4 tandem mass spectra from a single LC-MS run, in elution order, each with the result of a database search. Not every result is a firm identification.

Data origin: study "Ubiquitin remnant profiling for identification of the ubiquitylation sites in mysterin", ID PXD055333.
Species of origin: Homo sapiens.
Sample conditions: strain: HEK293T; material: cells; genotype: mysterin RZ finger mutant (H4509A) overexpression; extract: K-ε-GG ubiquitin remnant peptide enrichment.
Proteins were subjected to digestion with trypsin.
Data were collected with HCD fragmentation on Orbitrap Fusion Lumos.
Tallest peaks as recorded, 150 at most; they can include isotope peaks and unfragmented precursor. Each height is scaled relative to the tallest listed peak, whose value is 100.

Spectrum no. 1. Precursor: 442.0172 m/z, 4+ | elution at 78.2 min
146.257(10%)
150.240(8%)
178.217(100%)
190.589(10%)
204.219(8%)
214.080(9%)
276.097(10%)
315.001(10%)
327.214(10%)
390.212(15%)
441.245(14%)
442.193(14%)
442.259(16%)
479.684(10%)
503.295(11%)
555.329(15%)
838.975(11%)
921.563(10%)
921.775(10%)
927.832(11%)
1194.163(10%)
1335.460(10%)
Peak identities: y3 (390.212); y4 (503.295); b3 (327.214); b5 (555.329)
Candidates, best first:
  RGLIDVK(gg)PLGVIWGK - highly likely
Bonds covered: 4 of 14

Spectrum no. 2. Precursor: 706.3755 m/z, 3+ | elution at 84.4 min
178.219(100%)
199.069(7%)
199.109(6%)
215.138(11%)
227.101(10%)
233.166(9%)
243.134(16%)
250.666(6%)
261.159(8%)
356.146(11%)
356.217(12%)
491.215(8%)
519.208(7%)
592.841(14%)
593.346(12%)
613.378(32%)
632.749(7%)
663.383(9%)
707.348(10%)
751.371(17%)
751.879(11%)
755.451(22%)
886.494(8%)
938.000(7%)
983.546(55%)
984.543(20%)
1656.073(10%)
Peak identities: y4 (613.378); y6 (755.451); y7 (886.494); y8 (983.546); y12++ (751.371); y15++ (938.000); b2 (243.134); b3 (356.217); a2 (215.138); int. PE-CO (199.109); int. PE (227.101); int. LF-CO (233.166); int. LF (261.159); int. PEE (356.146); int. PEEY (519.208); y12++ iso1 (751.879); y8 iso1 (984.543)
Candidates, best first:
  LELFLPEEYPMAAPK(gg)VR - highly likely
Bonds covered: 7 of 16

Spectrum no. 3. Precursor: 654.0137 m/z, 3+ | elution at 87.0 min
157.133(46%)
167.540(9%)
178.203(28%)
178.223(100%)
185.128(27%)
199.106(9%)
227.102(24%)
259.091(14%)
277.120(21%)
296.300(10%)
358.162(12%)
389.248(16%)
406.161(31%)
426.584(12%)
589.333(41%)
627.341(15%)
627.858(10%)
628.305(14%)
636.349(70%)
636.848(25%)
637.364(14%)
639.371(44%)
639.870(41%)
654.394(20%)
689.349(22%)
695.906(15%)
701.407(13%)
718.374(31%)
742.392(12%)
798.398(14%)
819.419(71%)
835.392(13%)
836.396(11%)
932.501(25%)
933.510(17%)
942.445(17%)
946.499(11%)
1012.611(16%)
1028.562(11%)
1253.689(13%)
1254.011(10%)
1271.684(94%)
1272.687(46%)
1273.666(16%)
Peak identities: y2 (389.248); y4 (589.333); y5 (718.374); y6 (819.419); y7 (932.501); y10 (1271.684); y10++ (636.349); b2 (185.128); b6 (689.349); y8-NH3 (1028.562); y10-H2O (1253.689); y10-H2O++ (627.341); a2 (157.133); int. PE-CO (199.106); int. PE (227.102); int. EE (259.091); int. FE (277.120); int. EEV (358.162); int. FEE (406.161); y10++ iso1 (636.848); y7 iso1 (933.510); y10 iso1 (1272.687)
Candidates, best first:
  ALFEEVPELLTEAEK(gg)K - highly likely
  ALFEEVPELLTEAEKK(gg) - less likely
Same sequence; the site is what is uncertain.
Bonds covered: 7 of 15

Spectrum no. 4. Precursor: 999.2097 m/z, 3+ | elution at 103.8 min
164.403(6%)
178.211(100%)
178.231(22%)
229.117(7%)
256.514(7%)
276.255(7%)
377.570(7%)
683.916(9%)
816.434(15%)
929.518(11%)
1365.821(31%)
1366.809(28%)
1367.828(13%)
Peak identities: y6 (816.434); y7 (929.518); y11 (1365.821); b2 (229.117)
Candidates, best first:
  VELNALMTDETISNVPILILGNK(gg)IDR - about even